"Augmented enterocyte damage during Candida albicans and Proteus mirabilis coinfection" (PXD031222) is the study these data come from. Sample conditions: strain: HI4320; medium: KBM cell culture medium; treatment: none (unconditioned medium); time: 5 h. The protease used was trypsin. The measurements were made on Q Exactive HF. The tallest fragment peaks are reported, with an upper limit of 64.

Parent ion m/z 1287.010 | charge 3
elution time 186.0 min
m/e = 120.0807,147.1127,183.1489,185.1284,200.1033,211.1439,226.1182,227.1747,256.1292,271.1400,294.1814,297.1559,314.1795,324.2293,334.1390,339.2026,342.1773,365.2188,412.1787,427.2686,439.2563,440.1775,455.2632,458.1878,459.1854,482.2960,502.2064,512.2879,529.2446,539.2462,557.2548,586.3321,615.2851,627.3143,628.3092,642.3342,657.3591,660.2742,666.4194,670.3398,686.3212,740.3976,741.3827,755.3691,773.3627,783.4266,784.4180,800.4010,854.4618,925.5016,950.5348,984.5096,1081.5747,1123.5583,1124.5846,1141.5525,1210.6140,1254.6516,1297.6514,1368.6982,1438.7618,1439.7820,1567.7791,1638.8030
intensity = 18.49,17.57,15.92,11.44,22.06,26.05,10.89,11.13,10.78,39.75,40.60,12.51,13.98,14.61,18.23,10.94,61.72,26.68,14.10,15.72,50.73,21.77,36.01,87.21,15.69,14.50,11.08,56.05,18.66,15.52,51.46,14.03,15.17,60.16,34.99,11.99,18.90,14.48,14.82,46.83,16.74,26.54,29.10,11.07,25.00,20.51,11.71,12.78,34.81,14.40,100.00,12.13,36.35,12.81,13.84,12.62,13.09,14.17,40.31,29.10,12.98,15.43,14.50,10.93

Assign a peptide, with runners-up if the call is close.
* GAAAAIC[Carbamidomethyl]ASPASIILAPTSGDVILAAQASEMPLIDFAFK	99%

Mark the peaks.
[(950.53, "y8"), (458.19, "int PTSGD"), (342.18, "b5"), (627.31, "y5"), (512.29, "y4"), (557.25, "int PTSGDV"), (439.26, "int PLID"), (294.18, "y2"), (1297.65, "y11"), (271.14, "b4"), (1081.57, "y9"), (455.26, "b6"), (1368.70, "y12"), (365.22, "y3"), (740.40, "y6"), (211.14, "int PL"), (773.36, "b9"), (200.10, "b3"), (657.36, "int PLIDFA"), (120.08, "imm F"), (334.14, "int DFA"), (147.11, "y1"), (183.15, "int PL-CO"), (427.27, "a6"), (324.23, "int PLI"), (482.30, "int PASII"), (1567.78, "y14"), (1254.65, "b14"), (314.18, "a5"), (1210.61, "y10"), (1438.76, "b16"), (1123.56, "b13-H2O"), (185.13, "int AI"), (227.17, "int II"), (256.13, "int ASP")]